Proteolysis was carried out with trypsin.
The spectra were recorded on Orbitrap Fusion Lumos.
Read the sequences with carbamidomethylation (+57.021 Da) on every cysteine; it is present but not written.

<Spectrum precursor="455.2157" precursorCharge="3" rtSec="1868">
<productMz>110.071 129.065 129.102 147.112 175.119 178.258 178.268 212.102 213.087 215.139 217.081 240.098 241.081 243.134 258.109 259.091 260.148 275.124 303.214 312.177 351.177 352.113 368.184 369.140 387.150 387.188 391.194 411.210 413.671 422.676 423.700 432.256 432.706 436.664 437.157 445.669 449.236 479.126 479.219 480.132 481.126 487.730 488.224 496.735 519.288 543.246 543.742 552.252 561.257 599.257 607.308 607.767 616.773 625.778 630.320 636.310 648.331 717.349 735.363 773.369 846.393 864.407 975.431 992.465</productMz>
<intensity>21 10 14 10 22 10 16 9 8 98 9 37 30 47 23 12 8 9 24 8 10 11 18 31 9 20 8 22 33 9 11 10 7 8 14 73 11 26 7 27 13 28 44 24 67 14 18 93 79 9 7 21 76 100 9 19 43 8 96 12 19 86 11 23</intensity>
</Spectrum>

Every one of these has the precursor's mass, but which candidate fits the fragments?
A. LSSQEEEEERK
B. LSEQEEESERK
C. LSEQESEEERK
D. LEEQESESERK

Final answer: D, LEEQESESERK. How many b and y ions match? 4 for A, 7 for B, 4 for C and 15 for D.

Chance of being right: 0.99
Peak identities:
625.78  y_10++
215.14  a_2
735.36  y_6
552.25  y_9-H2O++
864.41  y_7
561.26  y_9++
616.77  y_10-H2O++
519.29  y_4
243.13  b_2
488.22  y_8-NH3++
648.33  y_5
240.10  int EQ-H2O
369.14  int EEQ-H2O
241.08  int EE-H2O
487.73  y_8-H2O++
496.74  y_8++
303.21  y_2
992.47  y_8
258.11  int EQ
846.39  y_7-H2O
368.18  y_6++
129.10  y_1-H2O
259.09  int EE
975.43  y_8-NH3
423.70  y_7-H2O++
432.26  y_3
147.11  y_1
387.15  int EEQ
630.32  y_5-H2O
217.08  int ES
717.35  y_6-H2O
260.15  y_4++
432.71  y_7++